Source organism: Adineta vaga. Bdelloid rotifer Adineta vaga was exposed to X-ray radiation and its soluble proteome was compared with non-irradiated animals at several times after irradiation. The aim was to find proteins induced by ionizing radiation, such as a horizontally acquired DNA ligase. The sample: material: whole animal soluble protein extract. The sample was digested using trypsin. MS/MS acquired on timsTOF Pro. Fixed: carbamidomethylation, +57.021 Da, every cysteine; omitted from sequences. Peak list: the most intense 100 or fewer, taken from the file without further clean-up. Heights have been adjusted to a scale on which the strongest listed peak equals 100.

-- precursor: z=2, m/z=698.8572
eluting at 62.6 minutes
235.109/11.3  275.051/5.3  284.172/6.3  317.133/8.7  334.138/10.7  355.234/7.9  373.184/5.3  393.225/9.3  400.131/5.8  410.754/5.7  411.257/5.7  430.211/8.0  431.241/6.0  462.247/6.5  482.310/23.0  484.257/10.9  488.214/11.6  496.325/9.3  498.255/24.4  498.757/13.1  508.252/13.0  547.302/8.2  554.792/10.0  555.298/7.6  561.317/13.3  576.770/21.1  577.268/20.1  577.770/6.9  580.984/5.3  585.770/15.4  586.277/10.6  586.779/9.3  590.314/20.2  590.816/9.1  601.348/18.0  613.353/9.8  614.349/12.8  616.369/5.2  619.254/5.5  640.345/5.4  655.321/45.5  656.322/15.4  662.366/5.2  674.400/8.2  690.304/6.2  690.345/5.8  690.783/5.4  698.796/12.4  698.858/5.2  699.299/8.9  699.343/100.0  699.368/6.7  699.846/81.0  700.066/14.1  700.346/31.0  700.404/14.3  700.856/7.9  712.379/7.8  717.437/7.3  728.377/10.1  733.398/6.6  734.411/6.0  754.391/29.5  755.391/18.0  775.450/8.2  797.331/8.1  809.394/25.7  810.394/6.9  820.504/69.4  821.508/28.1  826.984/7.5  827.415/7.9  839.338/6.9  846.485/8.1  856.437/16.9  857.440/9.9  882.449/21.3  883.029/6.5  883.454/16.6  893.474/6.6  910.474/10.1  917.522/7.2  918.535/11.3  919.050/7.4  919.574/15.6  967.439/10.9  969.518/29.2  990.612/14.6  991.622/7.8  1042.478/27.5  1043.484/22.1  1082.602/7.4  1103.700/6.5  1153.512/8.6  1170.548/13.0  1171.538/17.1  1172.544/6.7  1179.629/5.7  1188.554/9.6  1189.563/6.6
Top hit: LIQCQVFDFAR
Est. probability: 99%
Also possible: none in contention
Molecular formula: C63H97N17O17S | Theoretical neutral mass: 1395.6969 Da | Error: +2.1 ppm | Intensity explained: 26% | Cleavages seen: 7 of 10 | Precursor neutral mass: 1395.700 Da | Stretches of unproven order: F9-R11
Peak identities: int(DFA) (334.138) | b(3) (355.234) | y(3) (393.225) | y(4) (508.252) | y(9)-H2O++ (576.770) | y(9)-H2O++ isotope (577.268) | y(9)-H2O++ 2nd isotope (577.770) | y(9)++ (585.770) | y(9)++ isotope (586.277) | y(9)++ 2nd isotope (586.779) | y(5) (655.321) | y(5) isotope (656.322) | p-NH3++ (690.345) | p++ (698.858) | y(6) (754.391) | y(6) isotope (755.391) | y(7) (882.449) | y(7) isotope (883.454) | y(8) (1042.478) | y(8) isotope (1043.484) | y(9)-NH3 (1153.512) | y(9) (1170.548)